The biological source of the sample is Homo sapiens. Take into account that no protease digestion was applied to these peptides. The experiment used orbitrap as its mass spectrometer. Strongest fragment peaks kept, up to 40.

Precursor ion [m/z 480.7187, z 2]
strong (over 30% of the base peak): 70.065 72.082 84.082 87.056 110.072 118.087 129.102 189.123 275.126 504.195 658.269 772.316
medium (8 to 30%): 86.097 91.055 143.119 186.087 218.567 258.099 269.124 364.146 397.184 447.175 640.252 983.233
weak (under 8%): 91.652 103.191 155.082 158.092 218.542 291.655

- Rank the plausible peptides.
    HHGDGPGNAV [0.99]

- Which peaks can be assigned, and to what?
  70.065  P immonium
72.082  V immonium
87.056  N immonium
110.072  H immonium
118.087  y1
155.082  int GP
158.092  int NA-28
186.087  int NA
189.123  y2
269.124  int PGN
275.126  b2
447.175  b4
504.195  b5
640.252  b7-18
658.269  b7
772.316  b8